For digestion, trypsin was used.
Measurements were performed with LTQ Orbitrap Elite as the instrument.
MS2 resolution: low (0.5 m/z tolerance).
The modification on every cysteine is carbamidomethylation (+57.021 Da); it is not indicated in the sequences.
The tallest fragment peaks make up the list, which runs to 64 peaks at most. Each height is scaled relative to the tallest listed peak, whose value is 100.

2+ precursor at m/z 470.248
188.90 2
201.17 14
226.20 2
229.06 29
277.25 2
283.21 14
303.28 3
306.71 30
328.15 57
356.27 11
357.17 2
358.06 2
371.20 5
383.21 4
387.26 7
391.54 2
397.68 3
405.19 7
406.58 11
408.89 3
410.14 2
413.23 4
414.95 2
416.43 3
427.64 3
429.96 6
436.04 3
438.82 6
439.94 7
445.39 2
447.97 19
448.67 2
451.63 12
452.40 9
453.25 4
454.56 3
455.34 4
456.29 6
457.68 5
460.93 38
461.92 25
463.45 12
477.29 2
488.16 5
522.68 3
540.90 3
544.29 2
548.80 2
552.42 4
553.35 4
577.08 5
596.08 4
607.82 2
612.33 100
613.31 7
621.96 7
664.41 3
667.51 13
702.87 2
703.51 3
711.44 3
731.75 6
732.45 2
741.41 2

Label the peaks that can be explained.
387.26 is y3 +PDR | 612.33 is y5 +PQ | 306.71 is y5++ | 711.44 is y6 +V | 356.27 is y6++ | 229.06 is b2 +DL | 328.15 is b3 +V | 201.17 is a2 | 460.93 is p-H2O++ | 613.31 is y5 isotope

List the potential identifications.
DLVPQPDR, probability 85%

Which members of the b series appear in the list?
b2 and b3.

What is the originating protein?
PROP1-like PPR domain-containing protein (TB927.1.2990, Q4GYS4), residues 735 to 742.

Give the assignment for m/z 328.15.
Peak at m/z 328.15, assigned b3: the first 3 residues (DLV), charge 1+.

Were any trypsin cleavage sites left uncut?
None.